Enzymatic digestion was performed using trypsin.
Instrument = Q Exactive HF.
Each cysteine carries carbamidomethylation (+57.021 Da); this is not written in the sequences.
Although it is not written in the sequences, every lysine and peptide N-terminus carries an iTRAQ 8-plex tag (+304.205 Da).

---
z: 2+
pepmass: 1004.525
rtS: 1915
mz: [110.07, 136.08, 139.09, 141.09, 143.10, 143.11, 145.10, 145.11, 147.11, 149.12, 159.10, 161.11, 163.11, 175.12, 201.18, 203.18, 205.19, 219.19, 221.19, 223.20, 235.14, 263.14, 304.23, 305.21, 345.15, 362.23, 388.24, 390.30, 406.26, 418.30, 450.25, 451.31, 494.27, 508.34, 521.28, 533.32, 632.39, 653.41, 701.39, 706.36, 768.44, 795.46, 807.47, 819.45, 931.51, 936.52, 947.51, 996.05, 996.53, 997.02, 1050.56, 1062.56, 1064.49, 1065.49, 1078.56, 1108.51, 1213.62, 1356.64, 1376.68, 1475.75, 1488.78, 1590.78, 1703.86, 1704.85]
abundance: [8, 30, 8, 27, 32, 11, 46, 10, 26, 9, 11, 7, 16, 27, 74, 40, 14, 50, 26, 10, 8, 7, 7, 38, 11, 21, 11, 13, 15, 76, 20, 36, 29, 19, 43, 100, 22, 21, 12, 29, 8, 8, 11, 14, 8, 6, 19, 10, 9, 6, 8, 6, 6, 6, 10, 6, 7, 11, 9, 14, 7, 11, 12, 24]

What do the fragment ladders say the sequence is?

For precursor m/z 1004.525 and charge 2+: neutral mass 2007.035 Da.

y series (read from the C-terminus; start 19.018, water plus a proton):
y1 451.31: +432.29 = K(+304.21)
y2 508.34: +57.03 = G
y? 807.47: +299.13 = an unresolved gap
y? 936.52: +129.05 = E
y? 1050.56: +114.04 = N
y? 1213.62: +163.06 = Y
y? 1376.68: +163.06 = Y
y? 1475.75: +99.07 = V
y? 1590.78: +115.03 = tentatively D
Spacing between the final y ion and MH+: 417.26 = L/I with the terminal +304.21

b ladder from the N-terminus, baseline proton = 1.007:
b1 418.30: +417.29 = L/I with the terminal +304.21
b2 533.32: +115.02 = tentatively D
b3 632.39: +99.07 = V
b4 795.46: +163.07 = Y

Combined: L[115.02 Da]VYYNE[299.13 Da]GK. These steps give only the mass of each gap. Mass does not tell L from I, so L stands for either.

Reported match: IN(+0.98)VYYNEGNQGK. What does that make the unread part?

N(+0.98) accounts for the 115.02 gap (calc. 115.027).
GNQ accounts for the 299.13 gap (calc. 299.123).
Calculated mass 2007.052 Da; observed 2007.035 Da.

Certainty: 0.99
Peaks accounted for:
| m/z | ion |
|---|---|
| 136.08 | imm. Y |
| 390.30 | a(1)+ |
| 418.30 | b(1)+ |
| 451.31 | y(1)+ |
| 508.34 | y(2)+ |
| 533.32 | b(2)+ |
| 632.39 | b(3)+ |
| 795.46 | b(4)+ |
| 807.47 | y(5)+ |
| 936.52 | y(6)+ |
| 1050.56 | y(7)+ |
| 1213.62 | y(8)+ |
| 1376.68 | y(9)+ |
| 1475.75 | y(10)+ |
| 1590.78 | y(11)+ |